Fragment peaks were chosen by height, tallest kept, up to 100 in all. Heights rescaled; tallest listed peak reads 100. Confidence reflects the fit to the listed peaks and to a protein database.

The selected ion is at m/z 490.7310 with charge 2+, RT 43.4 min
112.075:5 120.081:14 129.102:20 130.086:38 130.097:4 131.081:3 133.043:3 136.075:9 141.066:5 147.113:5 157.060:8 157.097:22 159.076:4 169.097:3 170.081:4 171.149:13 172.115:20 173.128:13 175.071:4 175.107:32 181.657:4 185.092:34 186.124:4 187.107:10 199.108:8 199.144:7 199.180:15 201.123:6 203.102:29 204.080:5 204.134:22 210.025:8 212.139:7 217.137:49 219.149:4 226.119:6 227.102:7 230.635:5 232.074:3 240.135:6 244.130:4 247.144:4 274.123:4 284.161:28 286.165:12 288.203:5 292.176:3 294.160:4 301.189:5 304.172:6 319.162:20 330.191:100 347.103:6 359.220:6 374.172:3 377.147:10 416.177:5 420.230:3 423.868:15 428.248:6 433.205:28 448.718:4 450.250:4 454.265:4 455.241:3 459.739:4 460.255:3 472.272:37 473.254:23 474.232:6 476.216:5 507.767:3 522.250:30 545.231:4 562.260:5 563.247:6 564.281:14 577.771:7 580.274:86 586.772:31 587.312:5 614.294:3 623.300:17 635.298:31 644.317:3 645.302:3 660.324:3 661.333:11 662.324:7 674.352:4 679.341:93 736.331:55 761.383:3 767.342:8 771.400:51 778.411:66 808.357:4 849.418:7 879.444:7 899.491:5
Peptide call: MIGDGSC(+57.02)LK
Match confidence: high
Mods: carbamidomethylation on C7 | Formula: C39H69N11O14S2 | Calculated mass: 979.4467 Da | Precursor mass error: +0.8 ppm | Intensity explained: 14% | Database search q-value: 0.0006 | Precursor neutral mass: 979.447 Da | Stretches of unproven order: G3-D4, G5-S6, C7-L8
Fragment assignments:
m/z 147.113: y1
m/z 420.230: y3
m/z 564.281: y5
m/z 736.331: y7
m/z 849.418: y8
m/z 129.102: y1-H2O
m/z 130.086: y1-NH3
m/z 217.137: a2
m/z 133.043: immonium C(cam)
Probably co-isolated: TTVVFNDGK/2 at m/z 490.76, with b2 203.102, y2 204.134, y3 319.162, y4 433.205, y5 580.274, y6 679.341, y7 778.411

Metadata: organism=Mycobacterium tuberculosis H37Rv. Proteolysis was carried out with trypsin. What were the spectra measured on? Orbitrap Eclipse.